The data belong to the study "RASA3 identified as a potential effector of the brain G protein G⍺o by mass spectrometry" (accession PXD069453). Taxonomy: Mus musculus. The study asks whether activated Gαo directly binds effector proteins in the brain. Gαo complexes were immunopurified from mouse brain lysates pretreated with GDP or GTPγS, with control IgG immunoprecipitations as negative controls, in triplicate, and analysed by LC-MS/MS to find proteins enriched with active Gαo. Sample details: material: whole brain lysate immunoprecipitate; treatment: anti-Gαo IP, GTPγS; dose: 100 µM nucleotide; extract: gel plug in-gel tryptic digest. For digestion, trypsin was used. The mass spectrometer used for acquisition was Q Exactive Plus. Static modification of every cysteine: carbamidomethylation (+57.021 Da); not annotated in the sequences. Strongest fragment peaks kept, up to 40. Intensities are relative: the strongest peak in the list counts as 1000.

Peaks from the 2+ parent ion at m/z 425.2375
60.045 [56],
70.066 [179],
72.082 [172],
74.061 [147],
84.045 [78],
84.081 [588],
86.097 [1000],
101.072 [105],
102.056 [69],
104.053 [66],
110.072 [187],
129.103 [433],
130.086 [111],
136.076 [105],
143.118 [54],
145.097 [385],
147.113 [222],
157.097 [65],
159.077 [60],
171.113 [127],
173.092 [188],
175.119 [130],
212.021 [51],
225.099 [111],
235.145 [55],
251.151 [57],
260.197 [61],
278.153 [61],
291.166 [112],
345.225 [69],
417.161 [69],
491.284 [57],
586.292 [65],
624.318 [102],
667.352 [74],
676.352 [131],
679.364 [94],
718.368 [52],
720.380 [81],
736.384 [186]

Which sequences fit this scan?
LGSTTVGSK, probability 0.99

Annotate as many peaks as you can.
60.045 imm(S) | 72.082 imm(V) | 74.061 imm(T) | 84.081 imm(K-NH3) | 86.097 imm(L/I) | 129.103 y1-H2O | 130.086 y1-NH3 | 143.118 a2 | 147.113 y1 | 171.113 b2 | 291.166 y3 | 491.284 y5 | 679.364 y7 | 718.368 y8-H2O | 736.384 y8

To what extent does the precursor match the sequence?
Error in ppm: +0.1 (calculated m/z 425.2374).